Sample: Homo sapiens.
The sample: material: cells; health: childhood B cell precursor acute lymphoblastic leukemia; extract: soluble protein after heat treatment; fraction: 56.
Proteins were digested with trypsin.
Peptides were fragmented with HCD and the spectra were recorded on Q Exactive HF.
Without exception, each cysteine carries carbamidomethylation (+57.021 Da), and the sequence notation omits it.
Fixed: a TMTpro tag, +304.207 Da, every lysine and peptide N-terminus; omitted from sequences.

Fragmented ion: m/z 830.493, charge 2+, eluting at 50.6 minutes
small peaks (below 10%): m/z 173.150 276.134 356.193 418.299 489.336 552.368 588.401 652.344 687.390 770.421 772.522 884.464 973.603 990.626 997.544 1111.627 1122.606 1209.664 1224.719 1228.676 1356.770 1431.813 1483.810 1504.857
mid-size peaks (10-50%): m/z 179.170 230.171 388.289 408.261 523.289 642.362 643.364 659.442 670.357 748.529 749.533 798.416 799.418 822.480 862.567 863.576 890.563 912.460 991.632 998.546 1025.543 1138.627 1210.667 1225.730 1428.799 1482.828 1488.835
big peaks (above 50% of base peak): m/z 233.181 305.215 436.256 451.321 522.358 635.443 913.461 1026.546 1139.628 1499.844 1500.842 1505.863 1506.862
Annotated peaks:
- y(1)+ +K, 451.321
- y(2)+ +A, 522.358
- y(3)+ +L, 635.443
- y(4)+ +L, 748.529
- y(5)+ +N, 862.567
- y(6)+ +Q, 990.626
- y(8)+ +SF, 1224.719
- b(1)+ +M, 436.256
- b(2)+ +S, 523.289
- b(3)+ +F, 670.357
- b(4)+ +Q, 798.416
- b(5)+ +N, 912.460
- b(6)+ +L, 1025.543
- b(7)+ +L, 1138.627
- b(8)+ +A, 1209.664
- y(6)-NH3+, 973.603
- b(3)-H2O+, 652.344
- a(1)+, 408.261
- a(3)+, 642.362
- a(4)+, 770.421
- a(5)+, 884.464
- a(6)+, 997.544
- int(QNL), 356.193
- tag ion, 305.215
- b(4)+ iso1, 799.418
Peptide matches:
1) MSFQNLLAK | very high
Mods: only the fixed ones | Chemical formula: C63[13C]14H128N14[15N]4O19S | Calculated mass: 1658.9675 Da | Explained intensity: 43% | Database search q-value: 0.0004 | Observed mass: 1658.971 Da | Order not fixed by the main ion series: none